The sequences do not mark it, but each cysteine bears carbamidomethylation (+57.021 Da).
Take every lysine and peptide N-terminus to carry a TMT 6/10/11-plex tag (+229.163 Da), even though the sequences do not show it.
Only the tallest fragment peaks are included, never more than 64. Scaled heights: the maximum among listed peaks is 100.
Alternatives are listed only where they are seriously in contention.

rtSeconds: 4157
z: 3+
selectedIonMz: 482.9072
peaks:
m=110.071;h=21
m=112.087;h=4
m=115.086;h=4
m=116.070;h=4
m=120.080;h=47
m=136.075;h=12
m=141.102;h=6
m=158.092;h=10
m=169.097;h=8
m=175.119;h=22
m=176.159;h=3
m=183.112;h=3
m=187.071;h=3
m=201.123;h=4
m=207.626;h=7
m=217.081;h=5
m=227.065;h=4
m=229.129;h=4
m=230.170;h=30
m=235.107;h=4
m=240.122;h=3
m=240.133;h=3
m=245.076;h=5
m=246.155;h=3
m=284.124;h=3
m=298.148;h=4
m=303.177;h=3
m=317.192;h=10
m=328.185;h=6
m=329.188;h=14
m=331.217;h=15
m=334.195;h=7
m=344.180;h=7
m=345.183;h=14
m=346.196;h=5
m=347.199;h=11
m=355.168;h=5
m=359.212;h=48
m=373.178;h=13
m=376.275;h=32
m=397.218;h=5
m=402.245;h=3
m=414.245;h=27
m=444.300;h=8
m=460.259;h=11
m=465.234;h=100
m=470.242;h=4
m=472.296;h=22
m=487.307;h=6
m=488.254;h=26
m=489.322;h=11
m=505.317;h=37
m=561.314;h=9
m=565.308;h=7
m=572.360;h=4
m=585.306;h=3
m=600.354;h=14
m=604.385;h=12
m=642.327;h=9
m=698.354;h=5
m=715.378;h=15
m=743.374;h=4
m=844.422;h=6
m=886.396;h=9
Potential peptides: {"EEPGEDFPAAR": 0.99}
PTMs: only the fixed ones
Molecular formula: C60[13C]4H96N15[15N]O22
Calculated monoisotopic mass: 1445.6990 Da
Error: +0.6 ppm
Share of listed intensity explained: 40%
Backbone bonds with an ion: 9 of 10
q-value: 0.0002
From protein: Transferrin receptor protein 1 (TFRC, P02786)
Protein's organism: Homo sapiens
Order taken from the database: E5-D6
Peak assignments:
imm(R-NH3): 112.087
imm(F): 120.080
y1-NH3: 158.092
y1: 175.119
y4(2+): 207.626
y2-NH3: 229.129
tag ion: 230.170
PAA internal: 240.133
y2: 246.155
EPG internal: 284.124
y3: 317.192
a1: 331.217
b1: 359.212
y4-NH3: 397.218
y4: 414.245
a2: 460.259
b2-H2O: 470.242
b2: 488.254
y5: 561.314
b3: 585.306
b4: 642.327
b6: 886.396

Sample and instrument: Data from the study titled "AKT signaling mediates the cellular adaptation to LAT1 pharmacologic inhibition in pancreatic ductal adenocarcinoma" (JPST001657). The sample originates from Homo sapiens. The study asks how pancreatic cancer cells adapt to pharmacologic inhibition of the amino acid transporter LAT1. MIA PaCa-2 cells were treated with the LAT1 inhibitor JPH203, and a second experiment combined it with the AKT inhibitor MK-2206. Each experiment is one TMT-multiplexed set: the phosphoproteomics set was enriched by IMAC and run as several fractions, and the combination set was run as two runs. Recorded for this sample: strain: MIA PaCa-2; material: cells. Digestion of the proteins employed trypsin. Instrument of acquisition: Q Exactive.